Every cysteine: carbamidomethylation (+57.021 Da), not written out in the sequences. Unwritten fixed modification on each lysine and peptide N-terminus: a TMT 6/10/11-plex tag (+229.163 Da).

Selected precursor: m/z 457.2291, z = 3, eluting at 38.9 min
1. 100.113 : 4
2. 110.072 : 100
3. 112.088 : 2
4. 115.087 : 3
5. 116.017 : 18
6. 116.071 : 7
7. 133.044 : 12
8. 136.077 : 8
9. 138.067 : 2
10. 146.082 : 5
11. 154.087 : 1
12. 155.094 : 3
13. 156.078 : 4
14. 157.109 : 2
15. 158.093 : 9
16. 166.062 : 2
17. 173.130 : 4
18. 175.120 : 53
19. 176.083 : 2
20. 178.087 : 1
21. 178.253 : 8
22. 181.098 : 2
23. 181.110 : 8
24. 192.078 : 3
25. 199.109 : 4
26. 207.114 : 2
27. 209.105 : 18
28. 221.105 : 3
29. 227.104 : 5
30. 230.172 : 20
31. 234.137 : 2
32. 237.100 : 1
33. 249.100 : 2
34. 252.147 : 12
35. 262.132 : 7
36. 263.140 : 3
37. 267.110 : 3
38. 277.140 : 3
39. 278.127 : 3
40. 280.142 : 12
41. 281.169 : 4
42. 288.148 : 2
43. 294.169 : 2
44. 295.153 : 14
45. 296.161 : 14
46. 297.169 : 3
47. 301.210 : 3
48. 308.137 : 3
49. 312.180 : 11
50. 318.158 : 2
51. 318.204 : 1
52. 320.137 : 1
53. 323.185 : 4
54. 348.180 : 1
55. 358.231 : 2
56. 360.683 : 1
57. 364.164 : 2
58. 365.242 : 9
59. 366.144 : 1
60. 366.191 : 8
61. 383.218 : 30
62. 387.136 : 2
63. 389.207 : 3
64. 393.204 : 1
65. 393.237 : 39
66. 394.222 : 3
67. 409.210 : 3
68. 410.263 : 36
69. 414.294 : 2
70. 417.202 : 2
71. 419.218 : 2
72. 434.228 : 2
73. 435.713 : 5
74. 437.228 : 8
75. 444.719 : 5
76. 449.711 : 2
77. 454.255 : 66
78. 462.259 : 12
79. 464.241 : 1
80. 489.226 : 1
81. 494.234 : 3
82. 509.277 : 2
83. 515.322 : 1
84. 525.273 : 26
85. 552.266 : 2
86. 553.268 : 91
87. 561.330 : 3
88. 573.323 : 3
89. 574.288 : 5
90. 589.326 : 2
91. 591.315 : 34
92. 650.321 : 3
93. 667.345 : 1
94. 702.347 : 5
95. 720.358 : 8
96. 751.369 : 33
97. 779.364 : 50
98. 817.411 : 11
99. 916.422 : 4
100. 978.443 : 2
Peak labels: [(175.120, "y1 +R"), (312.180, "y2 +H"), (383.218, "y3 +A"), (454.255, "y4 +A"), (591.315, "y5 +H"), (296.161, "y5^2+"), (720.358, "y6 +E"), (360.683, "y6^2+"), (817.411, "y7 +P"), (409.210, "y7^2+"), (489.226, "y8^2+ +C"), (393.237, "b1 +Y"), (553.268, "b2 +C"), (650.321, "b3 +P"), (779.364, "b4 +E"), (916.422, "b5 +H"), (494.234, "b6^2+ +A"), (157.109, "y1-18"), (158.093, "y1-17"), (294.169, "y2-18"), (295.153, "y2-17"), (366.191, "y3-17"), (437.228, "y4-17"), (574.288, "y5-17"), (702.347, "y6-18"), (449.711, "b5-18^2+"), (365.242, "a1"), (525.273, "a2"), (751.369, "a4"), (181.110, "internal HA-28"), (199.109, "internal PE-28"), (209.105, "internal HA"), (227.104, "internal PE"), (249.100, "internal EH-18"), (267.110, "internal EH"), (280.142, "internal HAA"), (364.164, "internal PEH"), (387.136, "internal CPE"), (417.202, "internal HAAH"), (110.072, "imm(H)"), (112.088, "imm(R-17)"), (133.044, "imm(C(cam))"), (136.077, "imm(Y)"), (230.172, "whole tag")]
Hits:
1. YCPEHAAHR, 0.99
Mods: only the fixed ones | Intensity explained: 77% | Backbone bonds with an ion: 8 of 8 | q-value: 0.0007 | Protein match: YgjP-like metallopeptidase domain-containing protein (Dhaf_0373, B8G1R7) | Location: 222-230 | Taxon: Desulfitobacterium hafniense | Residues the ladder does not order: none

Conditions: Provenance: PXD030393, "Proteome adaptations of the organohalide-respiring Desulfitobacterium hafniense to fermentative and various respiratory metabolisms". Biological source: Desulfitobacterium hafniense DCB-2. Conditions of this sample: strain: DCB-2; material: cells; extract: OFF-Gel peptide fraction; fraction: 10. The protease used was trypsin. The instrument was Orbitrap Fusion Lumos, and the fragmentation method was HCD.